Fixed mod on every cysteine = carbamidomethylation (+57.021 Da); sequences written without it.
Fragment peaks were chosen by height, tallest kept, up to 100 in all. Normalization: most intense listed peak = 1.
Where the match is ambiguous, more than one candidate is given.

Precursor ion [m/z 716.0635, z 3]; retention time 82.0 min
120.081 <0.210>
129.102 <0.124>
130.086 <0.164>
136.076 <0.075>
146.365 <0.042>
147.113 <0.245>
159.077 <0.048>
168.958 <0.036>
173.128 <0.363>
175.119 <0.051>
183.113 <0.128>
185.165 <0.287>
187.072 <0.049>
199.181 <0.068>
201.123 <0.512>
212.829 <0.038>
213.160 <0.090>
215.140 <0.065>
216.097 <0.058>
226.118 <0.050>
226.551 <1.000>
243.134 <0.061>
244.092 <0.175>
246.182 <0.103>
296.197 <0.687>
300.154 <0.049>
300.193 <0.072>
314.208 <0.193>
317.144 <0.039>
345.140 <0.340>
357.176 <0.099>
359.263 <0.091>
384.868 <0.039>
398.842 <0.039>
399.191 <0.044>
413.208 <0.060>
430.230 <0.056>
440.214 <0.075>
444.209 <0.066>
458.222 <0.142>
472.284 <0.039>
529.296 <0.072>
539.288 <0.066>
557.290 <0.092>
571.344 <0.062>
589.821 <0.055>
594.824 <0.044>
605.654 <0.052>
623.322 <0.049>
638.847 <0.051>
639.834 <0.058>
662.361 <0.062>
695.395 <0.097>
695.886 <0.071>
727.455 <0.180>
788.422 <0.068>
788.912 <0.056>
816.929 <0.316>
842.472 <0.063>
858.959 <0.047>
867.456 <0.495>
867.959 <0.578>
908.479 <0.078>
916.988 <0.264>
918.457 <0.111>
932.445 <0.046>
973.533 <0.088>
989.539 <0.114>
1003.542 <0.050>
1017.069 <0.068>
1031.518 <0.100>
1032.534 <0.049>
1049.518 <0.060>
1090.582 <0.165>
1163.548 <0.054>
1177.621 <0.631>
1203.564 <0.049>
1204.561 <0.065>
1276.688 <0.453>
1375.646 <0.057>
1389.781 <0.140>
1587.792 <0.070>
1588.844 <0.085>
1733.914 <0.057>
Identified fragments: 147.113 [y1 +K]; 246.182 [y2 +V]; 359.263 [y3 +L]; 727.455 [y6 +RPD]; 842.472 [y7 +D]; 989.539 [y8 +F]; 1090.582 [y9 +T]; 1177.621 [y10 +S]; 1276.688 [y11 +V]; 638.847 [y11^2+]; 1389.781 [y12 +I]; 695.395 [y12^2+]; 816.929 [y15^2+ +GGE]; 1733.914 [y16 +T]; 867.456 [y16^2+]; 916.988 [y17^2+ +V]; 973.533 [y18^2+ +L]; 201.123 [b2 +LS]; 314.208 [b3 +L]; 571.344 [b6 +VTG]; 788.422 [b15^2+]; 129.102 [y1-H2O]; 130.086 [y1-NH3]; 908.479 [y17-NH3^2+]; 183.113 [b2-H2O]; 296.197 [b3-H2O]; 173.128 [a2]; 159.077 [TG internal]; 185.165 [LV-CO internal]; 187.072 [GE internal]; 213.160 [LV internal]; 215.140 [EI-CO internal]; 216.097 [TGG internal]; 243.134 [EI internal]; 244.092 [GGE internal]; 300.154 [GEI internal]; 300.193 [SLV internal]; 345.140 [TGGE internal]; 357.176 [GGEI internal]; 120.081 [immonium F]; 867.959 [y16^2+ isotope]
Sequence: LSLVTGGEIVSTFDRPDLVK (confident)
Molecular formula: C96H160N24O31
Theoretical neutral mass: 2145.1681 Da
Bonds covered: 16 of 19
Order taken from the database: L1-S2, G7-E8, P16-D17

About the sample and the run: The sample was taken from Fomitopsis pinicola. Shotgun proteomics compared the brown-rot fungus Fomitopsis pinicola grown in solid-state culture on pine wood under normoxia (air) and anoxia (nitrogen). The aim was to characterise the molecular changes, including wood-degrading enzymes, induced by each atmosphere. The protease used was trypsin. Spectrometer: Orbitrap Exploris 480.